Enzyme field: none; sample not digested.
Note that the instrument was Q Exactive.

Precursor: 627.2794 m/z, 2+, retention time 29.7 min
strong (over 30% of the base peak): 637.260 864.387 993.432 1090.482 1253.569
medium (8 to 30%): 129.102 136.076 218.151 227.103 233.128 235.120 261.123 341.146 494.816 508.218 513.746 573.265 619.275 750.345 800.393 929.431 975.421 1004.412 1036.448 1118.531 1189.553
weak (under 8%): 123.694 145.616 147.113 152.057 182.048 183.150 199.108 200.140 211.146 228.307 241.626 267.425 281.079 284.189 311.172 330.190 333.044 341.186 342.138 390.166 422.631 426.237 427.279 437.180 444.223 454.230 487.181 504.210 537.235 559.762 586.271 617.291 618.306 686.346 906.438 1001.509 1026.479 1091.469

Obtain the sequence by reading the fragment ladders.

Precursor m/z = 627.2794, charge = 2+, neutral mass = 1252.544 Da.

Starting from water plus a proton (19.018), the y series reads from the C-terminus:
y2 281.079: +262.061 = possibly D + M(+15.99), or M + M
y3 437.180: +156.101 = R
y4 508.218: +71.038 = A
y5 637.260: +129.042 = E
y6 750.345: +113.085 = L/I
y7 864.387: +114.042 = N
y8 993.432: +129.045 = E
y9 1090.482: +97.050 = P
How far from the last y ion to MH+? 163.07 = Y

Reading the b ions from the N-terminus, with a proton (1.007) as the start:
b2 261.123: +260.116 = possibly L/I + M(+15.99), or P + Y
b3 390.166: +129.043 = E
b4 504.210: +114.044 = N
b5 617.291: +113.081 = L/I

The steps fix YPENLEAR(262.061 Da), where a mass stands for residues that they leave open. Leu and Ile weigh the same, so both are written L.

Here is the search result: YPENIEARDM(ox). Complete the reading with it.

- DM(ox): calculated 262.062, observed 262.061
Whole peptide: calculated 1252.539 Da, measured 1252.544.

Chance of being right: 99%
Peaks accounted for: 136.076 (imm. Y), 199.108 (int PE-CO), 227.103 (int PE), 233.128 (a2), 261.123 (b2), 281.079 (y2), 341.146 (int PEN), 390.166 (b3), 437.180 (y3), 444.223 (y4-CH4SO), 454.230 (int PENI), 487.181 (b4-NH3), 504.210 (b4), 508.218 (y4), 537.235 (y9-NH3 2+), 573.265 (y5-CH4SO), 617.291 (b5), 637.260 (y5), 686.346 (y6-CH4SO), 750.345 (y6), 800.393 (y7-CH4SO), 864.387 (y7), 929.431 (y8-CH4SO), 975.421 (y8-H2O), 993.432 (y8), 1026.479 (y9-CH4SO), 1090.482 (y9)